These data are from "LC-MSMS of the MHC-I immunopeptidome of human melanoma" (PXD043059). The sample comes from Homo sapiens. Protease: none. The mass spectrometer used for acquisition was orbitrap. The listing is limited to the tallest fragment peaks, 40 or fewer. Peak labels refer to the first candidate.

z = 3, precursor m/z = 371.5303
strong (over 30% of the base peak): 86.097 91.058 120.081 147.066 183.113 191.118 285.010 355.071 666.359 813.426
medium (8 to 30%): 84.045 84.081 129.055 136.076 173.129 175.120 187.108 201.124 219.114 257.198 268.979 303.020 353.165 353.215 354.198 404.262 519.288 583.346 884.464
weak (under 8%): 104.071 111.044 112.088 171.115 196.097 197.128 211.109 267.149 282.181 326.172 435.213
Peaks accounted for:
175.12 y1 +R
404.26 y3 +KT
519.29 y4 +D
666.36 y5 +F
813.43 y6 +F
884.46 y7 +A
211.11 b2-H2O
201.12 a2
84.05 imm. E-H2O
84.08 imm. K-NH3
112.09 imm. R-NH3
120.08 imm. F
Interpretation: EVAFFDKTR
How sure: very high
Mods: none; Chemical formula: C51H77N13O15; Mass error: +2.6 ppm; Share of listed intensity explained: 36%; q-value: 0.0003; Protein: ATP-binding cassette sub-family B member 10, mitochondrial (ABCB10, Q9NRK6); Protein positions: 259-267; Species: Homo sapiens; Neutral mass: 1111.569 Da; Stretches of unproven order: E1-V2, K7-T8